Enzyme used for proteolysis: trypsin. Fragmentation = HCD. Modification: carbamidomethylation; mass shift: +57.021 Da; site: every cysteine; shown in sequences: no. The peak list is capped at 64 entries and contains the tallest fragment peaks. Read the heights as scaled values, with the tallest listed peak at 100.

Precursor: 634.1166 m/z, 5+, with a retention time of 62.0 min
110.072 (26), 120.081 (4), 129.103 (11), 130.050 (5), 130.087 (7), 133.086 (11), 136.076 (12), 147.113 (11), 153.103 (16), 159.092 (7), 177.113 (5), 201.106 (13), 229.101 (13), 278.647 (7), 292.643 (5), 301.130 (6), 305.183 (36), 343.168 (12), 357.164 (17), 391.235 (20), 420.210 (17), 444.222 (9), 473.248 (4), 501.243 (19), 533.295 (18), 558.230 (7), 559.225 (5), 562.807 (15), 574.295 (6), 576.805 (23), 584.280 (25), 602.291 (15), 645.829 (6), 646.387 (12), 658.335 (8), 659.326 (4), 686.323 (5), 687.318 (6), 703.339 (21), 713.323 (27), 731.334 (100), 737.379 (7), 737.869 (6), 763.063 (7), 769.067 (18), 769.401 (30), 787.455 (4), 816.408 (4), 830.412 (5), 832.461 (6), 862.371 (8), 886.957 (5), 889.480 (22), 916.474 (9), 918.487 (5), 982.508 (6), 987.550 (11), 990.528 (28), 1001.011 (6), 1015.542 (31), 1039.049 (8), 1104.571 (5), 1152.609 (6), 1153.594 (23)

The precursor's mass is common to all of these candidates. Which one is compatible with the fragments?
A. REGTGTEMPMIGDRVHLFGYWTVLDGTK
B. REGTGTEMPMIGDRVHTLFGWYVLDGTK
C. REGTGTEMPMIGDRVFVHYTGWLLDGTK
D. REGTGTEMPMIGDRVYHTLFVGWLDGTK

(C)
Per candidate, the matched b and y ions number 14 for A, 14 for B, 18 for C and 14 for D.

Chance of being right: 0.99
Labelled peaks: 147.113 y1 +K, 305.183 y3 +GT, 420.210 y4 +D, 533.295 y5 +L, 832.461 y7 +WL, 889.480 y8 +G, 990.528 y9 +T, 1153.594 y10 +Y, 645.829 y11(2+) +H, 982.508 y17(2+), 1039.049 y18(2+) +I, 1104.571 y19(2+) +M, 769.067 y20(3+) +P, 444.222 b4, 501.243 b5 +G, 602.291 b6 +T, 731.334 b7 +E, 862.371 b8 +M, 129.103 y1-H2O, 130.087 y1-NH3, 584.280 b6-H2O, 292.643 b6-H2O(2+), 713.323 b7-H2O, 357.164 b7-H2O(2+), 473.248 a5, 574.295 a6, 703.339 a7, 201.106 internal MP-CO, 229.101 internal MP, 301.130 internal HY, 110.072 imm H, 120.081 imm F, 136.076 imm Y, 159.092 imm W, 769.401 y20(3+) 13C